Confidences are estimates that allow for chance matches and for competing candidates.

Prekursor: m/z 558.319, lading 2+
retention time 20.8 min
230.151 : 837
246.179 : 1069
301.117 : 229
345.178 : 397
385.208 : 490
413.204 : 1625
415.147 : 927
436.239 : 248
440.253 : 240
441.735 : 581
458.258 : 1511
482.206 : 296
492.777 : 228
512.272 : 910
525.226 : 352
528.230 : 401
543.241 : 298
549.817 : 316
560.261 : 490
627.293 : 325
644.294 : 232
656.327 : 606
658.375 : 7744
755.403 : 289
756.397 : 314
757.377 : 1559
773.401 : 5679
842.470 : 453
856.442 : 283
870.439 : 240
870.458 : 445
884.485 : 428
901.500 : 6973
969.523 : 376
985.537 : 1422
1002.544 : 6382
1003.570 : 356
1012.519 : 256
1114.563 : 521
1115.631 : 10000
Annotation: TK internal = 230.151; y2 = 246.179; TKD internal = 345.178; PSDI internal = 413.204; DPSD internal = 415.147; b4-H2O = 440.253; b4 = 458.258; y9-H2O++ = 492.777; PSDIV internal = 512.272; y6 = 658.375; y7-H2O = 755.403; b7 = 757.377; y7 = 773.401; b8 = 870.458; y8-NH3 = 884.485; y8 = 901.500; b9 = 969.523; y9-NH3 = 985.537; y9 = 1002.544; precursor = 1115.631
Peptide: ITKDPSDIVK - 0.99
Modified residues: none
Elemental formula: C49H86N12O17
Source protein: TonB-dependent outer membrane channel HutA (hutA, A0A0H3CA06)
Location: 174-183
Termini: one end was not made by the enzyme

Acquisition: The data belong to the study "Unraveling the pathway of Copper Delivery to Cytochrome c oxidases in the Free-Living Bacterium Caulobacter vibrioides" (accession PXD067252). Organism of origin: Caulobacter vibrioides NA1000. Sample details: strain: NA1000; material: whole cells. Protease: trypsin. Acquisition was done on timsTOF Pro.